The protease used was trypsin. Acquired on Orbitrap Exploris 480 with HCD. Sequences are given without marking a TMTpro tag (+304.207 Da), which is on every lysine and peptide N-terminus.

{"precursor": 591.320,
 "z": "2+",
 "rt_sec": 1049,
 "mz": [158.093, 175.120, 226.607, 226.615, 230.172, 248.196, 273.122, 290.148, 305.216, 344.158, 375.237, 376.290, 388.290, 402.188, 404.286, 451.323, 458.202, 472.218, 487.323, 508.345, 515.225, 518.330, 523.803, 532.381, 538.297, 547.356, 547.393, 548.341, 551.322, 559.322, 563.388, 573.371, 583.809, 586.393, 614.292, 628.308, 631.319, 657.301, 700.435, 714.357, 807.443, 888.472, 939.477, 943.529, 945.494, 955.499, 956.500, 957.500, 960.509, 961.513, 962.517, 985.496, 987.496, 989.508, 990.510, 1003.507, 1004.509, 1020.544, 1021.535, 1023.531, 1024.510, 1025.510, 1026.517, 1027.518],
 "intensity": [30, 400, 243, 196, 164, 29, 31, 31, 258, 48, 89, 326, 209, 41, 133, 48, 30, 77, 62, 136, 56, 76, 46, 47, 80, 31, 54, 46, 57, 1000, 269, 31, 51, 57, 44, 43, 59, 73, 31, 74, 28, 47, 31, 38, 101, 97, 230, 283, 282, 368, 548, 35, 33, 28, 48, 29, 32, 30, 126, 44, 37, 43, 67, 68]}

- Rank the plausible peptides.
  1. VM[+15.9949]VNQDR [98%]

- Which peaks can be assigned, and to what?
  158.093 y(1)-NH3, 175.120 y(1), 273.122 y(2)-NH3, 290.148 y(2), 305.216 whole tag, 376.290 a(1), 404.286 b(1), 487.323 b(2)-CH4SO, 515.225 y(4)-NH3, 551.322 b(2), 559.322 parent-CH4SO²⁺, 586.393 b(3)-CH4SO, 614.292 y(5)-NH3, 631.319 y(5), 700.435 b(4)-CH4SO, 714.357 y(6)-CH4SO, 943.529 b(6)-CH4SO, 989.508 b(6)-H2O